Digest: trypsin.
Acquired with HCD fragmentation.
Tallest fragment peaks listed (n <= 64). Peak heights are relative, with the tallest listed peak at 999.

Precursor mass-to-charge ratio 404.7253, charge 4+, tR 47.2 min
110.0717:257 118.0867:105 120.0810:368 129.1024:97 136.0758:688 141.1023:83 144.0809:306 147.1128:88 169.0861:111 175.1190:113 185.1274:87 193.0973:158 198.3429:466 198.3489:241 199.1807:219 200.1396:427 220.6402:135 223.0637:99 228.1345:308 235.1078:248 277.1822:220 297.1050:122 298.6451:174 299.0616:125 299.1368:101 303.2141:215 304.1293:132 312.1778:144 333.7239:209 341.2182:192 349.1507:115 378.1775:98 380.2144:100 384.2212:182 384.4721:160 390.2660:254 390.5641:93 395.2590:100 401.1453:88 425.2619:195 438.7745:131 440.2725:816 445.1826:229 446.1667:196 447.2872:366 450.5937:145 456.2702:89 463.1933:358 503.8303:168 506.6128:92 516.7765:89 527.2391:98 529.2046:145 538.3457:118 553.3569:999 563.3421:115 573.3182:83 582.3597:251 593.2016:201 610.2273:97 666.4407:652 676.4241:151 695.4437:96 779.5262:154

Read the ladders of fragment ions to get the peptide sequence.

In neutral form, the 4+ precursor at m/z 404.7253 has a mass of 1614.872 Da.

For the y series, read from the C-terminus and start from water plus a proton (19.018):
y1 147.1128: +128.0950 = K
y2 303.2141: +156.1013 = R
y3 440.2725: +137.0584 = H
y4 553.3569: +113.0844 = L/I
y5 666.4407: +113.0838 = L/I
y6 779.5262: +113.0855 = L/I
Intact peptide (MH+) less the final y ion: 836.35 = a gap, left open

b series, reading in from the N-terminus, initial value a proton (1.007):
b(n) 349.1507: +348.1434 = a gap, left open
b(n) 463.1933: +114.0426 = N
b(n) 610.2273: +147.0340 = M(+15.99)

Between the cleavages of b 610.2273 and y 779.5262, by the precursor mass: 227.13 = maybe A + R, or L/I + N, or Q + V; order not shown

Reading, N- to C-terminus: [gap 348.1434]NM(+15.99)[gap 227.13]LLLHRK (unresolved stretches are given as masses). I and L are not distinguished.

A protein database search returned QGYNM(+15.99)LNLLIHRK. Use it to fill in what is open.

QGY accounts for the 348.1434 gap (calc. 348.143).
LN accounts for the 227.13 gap (calc. 227.127).
Its calculated mass is 1614.866 Da, and the precursor gives 1614.872.

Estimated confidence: 99%
Marked peaks:
- 147.1128: y1
- 303.2141: y2
- 440.2725: y3
- 220.6402: y3++
- 553.3569: y4
- 277.1822: y4++
- 666.4407: y5
- 333.7239: y5++
- 779.5262: y6
- 390.2660: y6++
- 447.2872: y7++
- 503.8303: y8++
- 349.1507: b3
- 463.1933: b4
- 610.2273: b5
- 129.1024: y1-H2O
- 438.7745: y7-NH3++
- 445.1826: b4-H2O
- 446.1667: b4-NH3
- 593.2016: b5-NH3
- 200.1396: int. LN-CO
- 228.1345: int. LN
- 341.2182: int. LNL
- 110.0717: immonium H
- 136.0758: immonium Y